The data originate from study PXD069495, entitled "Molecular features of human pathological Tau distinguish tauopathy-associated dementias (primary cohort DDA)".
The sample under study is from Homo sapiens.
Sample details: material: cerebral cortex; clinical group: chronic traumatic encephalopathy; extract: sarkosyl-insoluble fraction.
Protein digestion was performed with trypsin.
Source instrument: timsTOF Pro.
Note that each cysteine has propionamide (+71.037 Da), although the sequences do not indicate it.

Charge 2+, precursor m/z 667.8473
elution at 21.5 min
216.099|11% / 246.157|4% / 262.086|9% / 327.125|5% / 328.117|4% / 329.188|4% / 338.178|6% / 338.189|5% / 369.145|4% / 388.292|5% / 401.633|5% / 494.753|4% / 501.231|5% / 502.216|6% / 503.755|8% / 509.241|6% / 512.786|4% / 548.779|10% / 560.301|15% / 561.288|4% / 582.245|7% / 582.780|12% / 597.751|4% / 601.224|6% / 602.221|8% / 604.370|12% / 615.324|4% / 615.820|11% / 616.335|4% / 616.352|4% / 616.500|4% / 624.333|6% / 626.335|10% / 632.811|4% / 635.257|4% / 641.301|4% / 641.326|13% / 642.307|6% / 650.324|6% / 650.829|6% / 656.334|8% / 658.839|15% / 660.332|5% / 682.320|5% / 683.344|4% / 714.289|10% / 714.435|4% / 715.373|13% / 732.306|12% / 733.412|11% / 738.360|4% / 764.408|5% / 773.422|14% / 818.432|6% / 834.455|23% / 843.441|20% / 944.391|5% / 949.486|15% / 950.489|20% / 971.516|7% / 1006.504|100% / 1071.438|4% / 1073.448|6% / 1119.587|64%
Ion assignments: 388.292 [y3] | 604.370 [y5] | 733.412 [y6] | 834.455 [y7] | 949.486 [y8] | 1006.504 [y9] | 503.755 [y9^2+] | 1119.587 [y10] | 560.301 [y10^2+] | 624.333 [y11^2+] | 216.099 [b2] | 329.188 [b3] | 501.231 [b5] | 494.753 [y9-18^2+] | 615.324 [y11-18^2+] | 615.820 [y11-17^2+] | 714.289 [b7-17] | 658.839 [parent-18^2+]
Hits:
1. SQIGN[Deamidated]TESELKK 0.99
Modifications: deamidation on N5 | Elemental formula: C55H95N15O23 | Precursor error: +5.6 ppm | Share of listed intensity explained: 51% | Bond coverage: 8 of 11 | Precursor neutral mass: 1333.680 Da | Residues whose order the peaks leave open: S8-E9, L10-K12